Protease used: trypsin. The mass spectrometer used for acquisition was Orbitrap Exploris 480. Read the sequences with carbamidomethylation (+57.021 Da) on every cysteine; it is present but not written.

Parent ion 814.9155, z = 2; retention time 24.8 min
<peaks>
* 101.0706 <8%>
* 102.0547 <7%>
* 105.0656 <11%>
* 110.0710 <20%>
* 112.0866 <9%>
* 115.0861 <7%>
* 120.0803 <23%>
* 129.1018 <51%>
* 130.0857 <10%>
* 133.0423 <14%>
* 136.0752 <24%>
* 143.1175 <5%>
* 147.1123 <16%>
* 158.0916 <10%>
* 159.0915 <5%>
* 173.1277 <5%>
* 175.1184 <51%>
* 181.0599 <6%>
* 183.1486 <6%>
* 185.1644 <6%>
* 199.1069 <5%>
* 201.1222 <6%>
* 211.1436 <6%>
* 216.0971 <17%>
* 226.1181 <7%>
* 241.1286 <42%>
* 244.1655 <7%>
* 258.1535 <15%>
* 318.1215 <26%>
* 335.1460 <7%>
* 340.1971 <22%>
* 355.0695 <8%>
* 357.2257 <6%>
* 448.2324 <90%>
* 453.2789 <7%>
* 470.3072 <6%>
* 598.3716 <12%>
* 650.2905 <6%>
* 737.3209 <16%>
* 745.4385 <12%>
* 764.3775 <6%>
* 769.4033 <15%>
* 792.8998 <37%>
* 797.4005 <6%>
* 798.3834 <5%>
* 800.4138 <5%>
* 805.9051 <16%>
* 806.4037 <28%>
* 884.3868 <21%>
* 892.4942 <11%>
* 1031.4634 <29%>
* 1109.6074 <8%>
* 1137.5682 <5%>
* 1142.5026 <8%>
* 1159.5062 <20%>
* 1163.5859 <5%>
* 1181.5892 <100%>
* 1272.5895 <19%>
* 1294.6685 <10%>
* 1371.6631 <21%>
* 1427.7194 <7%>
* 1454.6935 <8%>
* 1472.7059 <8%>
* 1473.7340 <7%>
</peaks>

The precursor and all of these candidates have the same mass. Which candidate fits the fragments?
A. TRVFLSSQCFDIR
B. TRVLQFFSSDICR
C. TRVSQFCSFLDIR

Choice B, TRVLQFFSSDICR.

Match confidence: 99%
Peaks accounted for: y1 = 175.1184 | y2 = 335.1460 | y3 = 448.2324 | y5 = 650.2905 | y6 = 737.3209 | y7 = 884.3868 | y8 = 1031.4634 | y9 = 1159.5062 | y10 = 1272.5895 | y11 = 1371.6631 | y12 2+ = 764.3775 | b2 = 258.1535 | b3 = 357.2257 | b4 = 470.3072 | b5 = 598.3716 | b6 = 745.4385 | b7 = 892.4942 | b10 = 1181.5892 | b11 = 1294.6685 | b12 = 1454.6935 | y1-NH3 = 158.0916 | y2-NH3 = 318.1215 | y9-NH3 = 1142.5026 | b2-NH3 = 241.1286 | b3-NH3 = 340.1971 | b4-NH3 = 453.2789 | b10-H2O = 1163.5859 | precursor-H2O 2+ = 805.9051 | precursor-NH3 2+ = 806.4037 | Q immonium = 101.0706 | R-NH3 immonium = 112.0866 | F immonium = 120.0803 | C(cam) immonium = 133.0423